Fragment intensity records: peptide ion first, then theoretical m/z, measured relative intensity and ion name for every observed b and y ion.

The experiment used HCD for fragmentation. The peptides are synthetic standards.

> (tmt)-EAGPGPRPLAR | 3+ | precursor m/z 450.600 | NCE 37
175.119 [38] (y1); 228.650 [4] (y4^2); 246.156 [5] (y2); 355.227 [4] (y6^2); 359.213 [14] (b1); 430.250 [20] (b2); 432.264 [4] (y8^2); 447.753 [18] (b7^2); 456.293 [63] (y4); 460.775 [5] (y9^2);
487.271 [100] (b3); 496.293 [35] (y10^2); 552.822 [20] (b9^2); 584.324 [6] (b4); 588.340 [14] (b10^2); 641.346 [42] (b5); 738.398 [1] (b6); 863.521 [1] (y8); 920.542 [1] (y9); 991.552 [6] (b8)

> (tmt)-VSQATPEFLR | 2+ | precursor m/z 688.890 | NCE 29
175.119 [53] (y1); 329.239 [74] (b1); 416.271 [19] (b2); 435.271 [44] (y3); 544.329 [17] (b3); 615.366 [27] (b4); 661.367 [22] (y5); 716.414 [77] (b5); 762.414 [17] (y6); 833.452 [18] (y7);
942.509 [60] (b7); 961.510 [18] (y8); 1048.542 [100] (y9); 1089.578 [26] (b8); 1202.662 [35] (b9)

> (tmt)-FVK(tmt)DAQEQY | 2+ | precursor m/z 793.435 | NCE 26
182.081 [2] (y1); 310.140 [4] (y2); 377.239 [9] (b1); 439.182 [2] (y3); 474.800 [75] (b4^2); 476.307 [8] (b2); 510.318 [10] (b5^2); 574.347 [28] (b6^2); 638.278 [3] (y5); 638.869 [63] (b7^2);
702.898 [100] (b8^2); 833.565 [6] (b3); 948.592 [15] (b4); 1019.629 [6] (b5); 1110.563 [10] (y7); 1147.688 [11] (b6); 1209.631 [11] (y8); 1276.730 [11] (b7)

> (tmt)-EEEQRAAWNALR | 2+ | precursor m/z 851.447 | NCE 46
175.119 [100] (y1); 288.203 [9] (y2); 359.213 [22] (b1); 473.283 [10] (y4); 488.255 [35] (b2); 617.298 [39] (b3); 659.362 [13] (y5); 672.331 [20] (b9^2); 730.399 [14] (y6); 745.357 [27] (b4);
801.437 [21] (y7); 1343.654 [12] (b9)

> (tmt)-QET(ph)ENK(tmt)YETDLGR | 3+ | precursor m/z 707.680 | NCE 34
175.119 [22] (y1); 232.140 [4] (y2); 345.224 [100] (y3); 358.229 [13] (b1); 460.251 [2] (y4); 487.271 [12] (b2); 561.299 [9] (y5); 605.835 [7] (y8^2); 634.818 [5] (b6^2); 662.857 [20] (y9^2);
690.342 [6] (y6); 716.350 [6] (b7^2); 727.378 [26] (y10^2); 780.871 [3] (b8^2); 853.405 [6] (y7); 888.908 [19] (b10^2); 973.961 [3] (b12^2)